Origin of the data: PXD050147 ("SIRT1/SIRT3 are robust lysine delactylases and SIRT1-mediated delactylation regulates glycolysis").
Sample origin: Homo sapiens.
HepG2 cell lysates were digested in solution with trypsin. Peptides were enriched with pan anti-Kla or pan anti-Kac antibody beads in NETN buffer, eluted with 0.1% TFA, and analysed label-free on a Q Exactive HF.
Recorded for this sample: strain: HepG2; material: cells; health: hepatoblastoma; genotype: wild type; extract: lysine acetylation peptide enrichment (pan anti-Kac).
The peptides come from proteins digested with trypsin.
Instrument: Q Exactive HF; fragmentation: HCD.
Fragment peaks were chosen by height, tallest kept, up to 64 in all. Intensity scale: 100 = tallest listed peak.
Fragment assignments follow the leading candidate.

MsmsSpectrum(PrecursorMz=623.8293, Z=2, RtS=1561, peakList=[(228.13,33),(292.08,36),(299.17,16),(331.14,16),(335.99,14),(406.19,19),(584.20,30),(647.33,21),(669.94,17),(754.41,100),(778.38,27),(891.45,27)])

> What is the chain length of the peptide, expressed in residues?
A total of 11 residues.

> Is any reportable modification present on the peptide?
Yes. To be listed: acetylation on K7.

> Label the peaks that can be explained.
- y4, 406.19
- y6 +AK[+42.0106], 647.33
- y7 +M, 778.38
- y8 +L, 891.45
- b2 +VQ, 228.13
- int. AK[+42.0106]G, 299.17

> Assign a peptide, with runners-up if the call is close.
- VQQLMAK[+42.0106]GSDK 99%

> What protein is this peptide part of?
Eukaryotic translation initiation factor 4 gamma 1 (EIF4G1, Q04637), residues 1020 to 1030.

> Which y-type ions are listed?
y4, y6, y7 and y8.